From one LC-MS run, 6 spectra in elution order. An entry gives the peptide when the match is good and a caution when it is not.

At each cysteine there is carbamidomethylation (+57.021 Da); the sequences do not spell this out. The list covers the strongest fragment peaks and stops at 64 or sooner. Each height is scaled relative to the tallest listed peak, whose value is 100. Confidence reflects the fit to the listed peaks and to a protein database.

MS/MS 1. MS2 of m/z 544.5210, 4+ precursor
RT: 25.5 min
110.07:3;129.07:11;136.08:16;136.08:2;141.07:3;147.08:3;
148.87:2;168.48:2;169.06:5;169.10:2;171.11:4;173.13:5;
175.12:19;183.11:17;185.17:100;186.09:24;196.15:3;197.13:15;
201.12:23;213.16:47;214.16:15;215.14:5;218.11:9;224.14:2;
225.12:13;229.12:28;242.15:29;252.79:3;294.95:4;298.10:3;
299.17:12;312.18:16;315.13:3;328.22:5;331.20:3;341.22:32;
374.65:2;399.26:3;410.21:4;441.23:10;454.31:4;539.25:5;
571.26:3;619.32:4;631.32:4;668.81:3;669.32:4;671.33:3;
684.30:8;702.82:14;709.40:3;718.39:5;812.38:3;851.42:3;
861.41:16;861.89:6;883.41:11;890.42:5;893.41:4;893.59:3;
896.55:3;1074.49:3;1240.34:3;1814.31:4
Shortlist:
* VLQLGQEASTHQAQNEEHR	high
Chemical formula: C89H143N31O33
Species: Homo sapiens
Neutral mass: 2174.055 Da
Marked peaks: 110.07 = immonium H, 171.11 = internal LG, 175.12 = y1, 185.17 = a2, 186.09 = internal GQ, 213.16 = b2, 214.16 = internal LQ-28, 242.15 = internal LQ, 299.17 = internal QLG, 312.18 = y2, 315.13 = internal GQE, 341.22 = b3, 441.23 = y3, 454.31 = b4, 668.81 = y11^2+, 669.32 = y11^2+ M+1, 684.30 = y5, 883.41 = y7

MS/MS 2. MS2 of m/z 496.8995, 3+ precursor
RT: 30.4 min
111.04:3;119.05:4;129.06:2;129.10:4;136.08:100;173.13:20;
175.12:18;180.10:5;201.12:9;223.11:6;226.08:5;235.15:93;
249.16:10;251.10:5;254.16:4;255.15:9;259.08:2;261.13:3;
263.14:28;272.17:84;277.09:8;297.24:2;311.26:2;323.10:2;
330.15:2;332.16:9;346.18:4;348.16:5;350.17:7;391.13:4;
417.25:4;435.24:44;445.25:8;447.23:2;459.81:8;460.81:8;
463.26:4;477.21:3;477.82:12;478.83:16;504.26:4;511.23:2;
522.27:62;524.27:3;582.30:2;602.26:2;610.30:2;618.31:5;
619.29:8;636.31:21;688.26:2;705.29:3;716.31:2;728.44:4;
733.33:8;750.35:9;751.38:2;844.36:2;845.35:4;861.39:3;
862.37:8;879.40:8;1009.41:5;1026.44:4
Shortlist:
* VYSLM[Oxidation]ENNSYPR	high
Chemical formula: C64H97N17O22S
Species: Homo sapiens
Neutral mass: 1487.677 Da
Marked peaks: 136.08 = immonium Y, 173.13 = internal SL-28, 175.12 = y1, 201.12 = internal SL, 223.11 = internal YS-28, 235.15 = a2, 251.10 = internal YS, 254.16 = y2-18, 255.15 = y2-17, 259.08 = internal M[Oxidation]E-18, 261.13 = internal LM[Oxidation], 263.14 = b2, 272.17 = y2, 277.09 = internal M[Oxidation]E, 330.15 = internal SLM[Oxidation]-18, 332.16 = b3-18, 348.16 = internal SLM[Oxidation], 350.17 = b3, 391.13 = internal M[Oxidation]EN, 435.24 = y3, 445.25 = b4-18, 463.26 = b4, 477.21 = internal SLM[Oxidation]E, 504.26 = y4-18, 511.23 = internal YSLM[Oxidation], 522.27 = y4, 582.30 = a5, 610.30 = b5, 618.31 = y5-18, 619.29 = y5-17, 636.31 = y5, 733.33 = y6-17, 750.35 = y6, 861.39 = y7-18, 862.37 = y7-17, 879.40 = y7, 1009.41 = y8-17, 1026.44 = y8

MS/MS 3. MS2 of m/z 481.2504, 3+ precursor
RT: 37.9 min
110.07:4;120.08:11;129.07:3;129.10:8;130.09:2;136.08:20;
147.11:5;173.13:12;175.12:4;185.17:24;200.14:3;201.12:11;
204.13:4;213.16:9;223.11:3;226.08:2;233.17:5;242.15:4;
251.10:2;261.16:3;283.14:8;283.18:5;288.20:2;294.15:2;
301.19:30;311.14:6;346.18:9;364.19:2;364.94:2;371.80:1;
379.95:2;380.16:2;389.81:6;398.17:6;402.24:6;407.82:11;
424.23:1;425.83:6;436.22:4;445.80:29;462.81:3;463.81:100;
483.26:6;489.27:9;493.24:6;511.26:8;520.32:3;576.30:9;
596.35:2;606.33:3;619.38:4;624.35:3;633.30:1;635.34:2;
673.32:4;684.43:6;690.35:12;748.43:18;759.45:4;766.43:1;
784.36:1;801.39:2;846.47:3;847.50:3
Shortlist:
* LSYFLQNSSTPGK	high
Chemical formula: C65H100N16O21
Species: Homo sapiens
Neutral mass: 1440.729 Da
Marked peaks: 120.08 = immonium F, 129.10 = y1-18, 130.09 = y1-17, 136.08 = immonium Y, 147.11 = y1, 173.13 = a2, 201.12 = b2, 204.13 = y2, 283.18 = y3-18, 301.19 = y3, 346.18 = b3-18, 364.19 = b3, 380.16 = internal SYF-18, 398.17 = internal SYF, 402.24 = y4, 424.23 = internal YFL, 483.26 = a4, 489.27 = y5, 493.24 = b4-18, 511.26 = b4, 576.30 = y6, 596.35 = a5, 606.33 = b5-18, 624.35 = b5, 673.32 = y7-17, 690.35 = y7

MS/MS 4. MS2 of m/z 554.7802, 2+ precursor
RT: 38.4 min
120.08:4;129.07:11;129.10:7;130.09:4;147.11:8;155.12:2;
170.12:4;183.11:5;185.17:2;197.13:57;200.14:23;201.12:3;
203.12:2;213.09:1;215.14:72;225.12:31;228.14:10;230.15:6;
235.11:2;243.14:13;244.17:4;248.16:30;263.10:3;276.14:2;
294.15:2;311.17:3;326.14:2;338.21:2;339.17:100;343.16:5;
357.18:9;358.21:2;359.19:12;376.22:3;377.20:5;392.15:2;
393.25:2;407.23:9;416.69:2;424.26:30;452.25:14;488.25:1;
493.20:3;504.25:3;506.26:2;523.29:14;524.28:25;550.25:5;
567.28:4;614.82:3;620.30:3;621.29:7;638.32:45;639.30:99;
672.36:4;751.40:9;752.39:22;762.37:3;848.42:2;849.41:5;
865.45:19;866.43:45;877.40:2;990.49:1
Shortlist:
* EINIDFQ[Deamidated]TK	high
Chemical formula: C49H77N11O18
Species: Homo sapiens
Neutral mass: 1107.546 Da
Marked peaks: 120.08 = immonium F, 129.10 = y1-18, 130.09 = y1-17, 147.11 = y1, 200.14 = internal IN-28, 215.14 = a2, 225.12 = b2-18, 228.14 = internal IN, 230.15 = y2-18, 235.11 = internal DF-28, 243.14 = b2, 248.16 = y2, 263.10 = internal DF, 339.17 = b3-18, 343.16 = internal NID, 357.18 = b3, 359.19 = y3-18, 377.20 = y3, 392.15 = internal DFQ[Deamidated], 452.25 = b4-18, 493.20 = internal DFQ[Deamidated]T, 506.26 = y4-18, 524.28 = y4, 567.28 = b5-18, 621.29 = y5-18, 639.30 = y5, 752.39 = y6, 848.42 = y7-18, 849.41 = y7-17, 866.43 = y7

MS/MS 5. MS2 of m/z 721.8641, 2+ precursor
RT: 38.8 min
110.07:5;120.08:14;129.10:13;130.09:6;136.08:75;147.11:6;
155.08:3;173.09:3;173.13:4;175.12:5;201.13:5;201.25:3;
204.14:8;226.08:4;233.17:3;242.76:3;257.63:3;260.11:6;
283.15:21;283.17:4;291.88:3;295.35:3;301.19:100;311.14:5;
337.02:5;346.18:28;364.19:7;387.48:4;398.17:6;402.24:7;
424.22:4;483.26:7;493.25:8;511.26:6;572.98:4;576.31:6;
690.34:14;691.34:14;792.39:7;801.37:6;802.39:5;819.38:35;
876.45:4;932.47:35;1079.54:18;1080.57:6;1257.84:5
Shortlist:
* LSYFLQ[Deamidated]NSSTPGK	medium
* LSYFLQN[Deamidated]SSTPGK	very low
Species: Homo sapiens
Neutral mass: 1441.714 Da
Marked peaks (first sequence): 120.08 = immonium F, 129.10 = y1-18, 130.09 = y1-17, 136.08 = immonium Y, 147.11 = y1, 155.08 = internal PG, 173.13 = a2, 201.13 = b2, 204.14 = y2, 283.15 = internal YF-28, 301.19 = y3, 311.14 = internal YF, 346.18 = b3-18, 364.19 = b3, 398.17 = internal SYF, 402.24 = y4, 424.22 = internal YFL, 483.26 = a4, 493.25 = b4-18, 511.26 = b4, 576.31 = y6, 690.34 = y7, 801.37 = y8-18, 819.38 = y8, 932.47 = y9, 1079.54 = y10

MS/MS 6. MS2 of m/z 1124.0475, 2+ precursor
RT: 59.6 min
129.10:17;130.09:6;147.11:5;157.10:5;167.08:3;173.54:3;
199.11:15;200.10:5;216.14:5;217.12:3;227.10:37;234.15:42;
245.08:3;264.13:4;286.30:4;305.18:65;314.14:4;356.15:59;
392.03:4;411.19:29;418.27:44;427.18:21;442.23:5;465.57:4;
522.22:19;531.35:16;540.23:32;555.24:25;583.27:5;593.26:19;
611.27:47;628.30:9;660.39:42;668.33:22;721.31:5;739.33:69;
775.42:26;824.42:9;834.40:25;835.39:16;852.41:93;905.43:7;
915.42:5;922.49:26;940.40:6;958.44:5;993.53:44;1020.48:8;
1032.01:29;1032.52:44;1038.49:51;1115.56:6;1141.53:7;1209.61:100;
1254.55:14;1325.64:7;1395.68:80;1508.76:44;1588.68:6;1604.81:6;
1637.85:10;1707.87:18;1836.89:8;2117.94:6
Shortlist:
* PSPEEAQLWSEAFDELLASK	high
Chemical formula: C101H151N23O35
Species: Homo sapiens
Neutral mass: 2246.080 Da
Marked peaks: 129.10 = y1-18, 130.09 = y1-17, 147.11 = y1, 157.10 = a2, 167.08 = b2-18, 199.11 = internal PE-28, 200.10 = internal AQ, 216.14 = y2-18, 217.12 = y2-17, 227.10 = internal PE, 234.15 = y2, 245.08 = internal DE, 264.13 = b3-18, 305.18 = y3, 356.15 = internal PEE, 411.19 = b4, 418.27 = y4, 427.18 = internal PEEA, 442.23 = internal EAQL, 522.22 = b5-18, 531.35 = y5, 540.23 = b5, 555.24 = internal PEEAQ, 593.26 = b6-18, 611.27 = b6, 660.39 = y6, 668.33 = internal PEEAQL, 721.31 = b7-18, 739.33 = b7, 775.42 = y7, 824.42 = a8, 834.40 = b8-18, 835.39 = b8-17, 852.41 = b8, 922.49 = y8, 993.53 = y9, 1020.48 = b9-18, 1032.01 = y18^2+, 1032.52 = y18^2+ M+1, 1038.49 = b9, 1209.61 = y11, 1395.68 = y12, 1508.76 = y13, 1707.87 = y15, 1836.89 = y16

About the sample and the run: Species: Homo sapiens. Enzyme used for proteolysis: trypsin. The data were collected using HCD fragmentation.